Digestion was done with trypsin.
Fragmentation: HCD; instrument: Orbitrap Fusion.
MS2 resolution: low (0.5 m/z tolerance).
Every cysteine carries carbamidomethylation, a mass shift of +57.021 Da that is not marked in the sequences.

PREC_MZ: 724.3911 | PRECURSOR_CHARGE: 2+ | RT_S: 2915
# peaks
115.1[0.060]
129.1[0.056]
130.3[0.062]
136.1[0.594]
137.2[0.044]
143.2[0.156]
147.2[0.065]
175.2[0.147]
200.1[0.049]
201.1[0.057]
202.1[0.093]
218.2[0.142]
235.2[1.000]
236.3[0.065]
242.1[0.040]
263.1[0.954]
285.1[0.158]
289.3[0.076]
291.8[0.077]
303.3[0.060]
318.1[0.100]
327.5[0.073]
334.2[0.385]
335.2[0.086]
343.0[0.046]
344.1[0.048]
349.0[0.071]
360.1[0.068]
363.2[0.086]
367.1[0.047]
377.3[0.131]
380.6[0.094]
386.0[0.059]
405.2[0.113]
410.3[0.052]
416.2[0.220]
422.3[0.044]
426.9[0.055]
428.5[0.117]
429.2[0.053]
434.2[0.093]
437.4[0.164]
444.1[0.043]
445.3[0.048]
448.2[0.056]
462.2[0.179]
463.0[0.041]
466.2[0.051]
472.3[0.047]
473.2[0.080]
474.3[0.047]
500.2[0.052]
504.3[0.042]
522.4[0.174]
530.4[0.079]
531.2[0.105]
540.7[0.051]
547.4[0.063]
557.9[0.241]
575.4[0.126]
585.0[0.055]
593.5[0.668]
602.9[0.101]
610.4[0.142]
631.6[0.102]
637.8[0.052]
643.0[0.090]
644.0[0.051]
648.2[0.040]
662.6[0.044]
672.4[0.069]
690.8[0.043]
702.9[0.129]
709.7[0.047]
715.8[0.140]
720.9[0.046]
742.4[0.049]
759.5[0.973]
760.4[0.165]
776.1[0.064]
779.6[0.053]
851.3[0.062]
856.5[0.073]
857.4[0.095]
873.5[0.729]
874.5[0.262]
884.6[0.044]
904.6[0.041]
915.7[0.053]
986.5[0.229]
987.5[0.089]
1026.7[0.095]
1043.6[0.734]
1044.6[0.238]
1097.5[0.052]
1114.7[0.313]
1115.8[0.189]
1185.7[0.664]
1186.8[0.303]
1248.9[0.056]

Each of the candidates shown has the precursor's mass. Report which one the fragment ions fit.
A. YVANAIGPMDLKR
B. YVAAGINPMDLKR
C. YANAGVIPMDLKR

B
Matched b and y ions by option: 16 for A, 23 for B and 11 for C.

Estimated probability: 0.99
Ions assigned: 175.2 (y1) | 303.3 (y2) | 416.2 (y3) | 531.2 (y4) | 759.5 (y6) | 380.6 (y6 2+) | 873.5 (y7) | 437.4 (y7 2+) | 986.5 (y8) | 1043.6 (y9) | 522.4 (y9 2+) | 1114.7 (y10) | 557.9 (y10 2+) | 1185.7 (y11) | 593.5 (y11 2+) | 643.0 (y12 2+) | 263.1 (b2) | 334.2 (b3) | 405.2 (b4) | 462.2 (b5) | 575.4 (b6) | 742.4 (y6-NH3) | 856.5 (y7-NH3) | 672.4 (b7-NH3) | 235.2 (a2) | 377.3 (a4) | 547.4 (a6) | 760.4 (y6 iso1) | 874.5 (y7 iso1) | 987.5 (y8 iso1) | 1044.6 (y9 iso1) | 1115.8 (y10 iso1) | 1186.8 (y11 iso1)